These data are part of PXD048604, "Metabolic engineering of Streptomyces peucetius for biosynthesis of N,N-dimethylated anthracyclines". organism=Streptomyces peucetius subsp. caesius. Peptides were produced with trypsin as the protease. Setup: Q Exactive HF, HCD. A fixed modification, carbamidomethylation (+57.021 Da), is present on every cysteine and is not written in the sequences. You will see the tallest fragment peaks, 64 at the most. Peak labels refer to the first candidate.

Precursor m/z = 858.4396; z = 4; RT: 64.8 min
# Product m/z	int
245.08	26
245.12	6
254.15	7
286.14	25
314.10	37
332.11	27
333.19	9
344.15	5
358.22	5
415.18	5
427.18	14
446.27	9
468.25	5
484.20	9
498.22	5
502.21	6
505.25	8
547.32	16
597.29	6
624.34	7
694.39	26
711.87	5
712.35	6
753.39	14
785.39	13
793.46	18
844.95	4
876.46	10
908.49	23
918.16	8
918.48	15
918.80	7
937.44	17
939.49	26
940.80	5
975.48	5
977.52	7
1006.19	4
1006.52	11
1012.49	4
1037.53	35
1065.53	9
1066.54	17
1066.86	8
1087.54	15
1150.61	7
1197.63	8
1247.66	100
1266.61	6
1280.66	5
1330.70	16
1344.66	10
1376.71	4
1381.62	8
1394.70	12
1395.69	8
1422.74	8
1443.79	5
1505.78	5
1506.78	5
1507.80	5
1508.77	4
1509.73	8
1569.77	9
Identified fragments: {"y3": 333.19, "y4": 446.27, "y5": 547.32, "y6": 694.39, "y7": 793.46, "y8": 908.49, "y9": 1037.53, "y10": 1150.61, "y11": 1247.66, "y11++": 624.34, "y12": 1394.70, "y15++": 876.46, "y24+++": 939.49, "y26++": 1508.77, "y26+++": 1006.19, "y28+++": 1087.54, "b3": 286.14, "b4": 415.18, "b5": 502.21, "b7": 712.35, "y12-CH4SO": 1330.70, "y13-CH4SO": 1443.79, "b5-H2O": 484.20, "b6-H2O": 597.29, "int(DE)": 245.08, "int(DES-H2O)": 314.10, "int(DES)": 332.11, "int(VDE)": 344.15, "int(PFLM[Oxidation])": 505.25, "y26+++ 13C": 1006.52}
First choice: AVDESIPQPERDVDKPFLM[Oxidation]PIEDVFTITGR (confident, 99%)
PTMs: oxidation on M19
Chemical formula: C152H240N38O50S
Precursor error: +4.9 ppm
Matched intensity: 65%
Bond coverage: 17 of 29
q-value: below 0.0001
Protein: Elongation factor Tu (tuf, A0ABY6ICY7)
Location: 197-226
Protein's organism: Streptomyces peucetius
Observed mass: 3429.729 Da
Order taken from the database: A1-V2, Q8-K15, P16-L18, T28-R30